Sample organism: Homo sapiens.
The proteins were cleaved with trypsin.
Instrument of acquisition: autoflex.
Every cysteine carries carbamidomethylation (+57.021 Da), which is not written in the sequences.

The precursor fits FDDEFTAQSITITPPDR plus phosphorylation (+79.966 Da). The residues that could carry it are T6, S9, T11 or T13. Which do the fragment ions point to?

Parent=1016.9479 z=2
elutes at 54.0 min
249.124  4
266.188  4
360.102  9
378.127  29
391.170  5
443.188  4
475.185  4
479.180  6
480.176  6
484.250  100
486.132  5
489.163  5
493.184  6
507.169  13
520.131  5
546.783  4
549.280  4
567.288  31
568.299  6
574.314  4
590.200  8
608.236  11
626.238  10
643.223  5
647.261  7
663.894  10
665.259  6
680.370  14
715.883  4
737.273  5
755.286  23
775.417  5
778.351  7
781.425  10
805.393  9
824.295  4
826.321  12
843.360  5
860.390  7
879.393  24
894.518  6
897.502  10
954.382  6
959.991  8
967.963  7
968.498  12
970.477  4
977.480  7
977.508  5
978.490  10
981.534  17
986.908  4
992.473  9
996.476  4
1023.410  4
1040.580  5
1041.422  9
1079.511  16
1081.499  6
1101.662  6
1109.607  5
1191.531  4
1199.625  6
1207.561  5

The peptide is FDDEFTAQSITIT(+79.97)PPDR; the site is T13. T13 accounts for y5 at 665.259 and y6 at 778.351, which T11 cannot do. T13 accounts for y7 at 879.393, y8 at 992.473 and b9 at 1041.422, which S9 cannot do. On the basis of b6 at 755.286, y7 at 879.393 and y9 at 1079.511, the site that fits is T13, not T6.

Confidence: 99%
Ions assigned: y4 484.250 | y5-H3PO4 567.288 | b3 378.127 | y7 879.393 | b6 755.286 | y9-H3PO4 981.534 | y9 1079.511 | y6-H3PO4 680.370 | b4 507.169 | b7 826.321 | y7-H3PO4 781.425 | y8 992.473 | b9 1041.422 | DDE internal 360.102 | y5-H2O 647.261 | parent-H3PO4++ 967.963 | y6 778.351 | y5 665.259 | b8 954.382 | b4-H2O 489.163 | y10 1207.561 | b6-H2O 737.273 | y10-H3PO4 1109.607 | b9-H2O 1023.410 | FT internal 249.124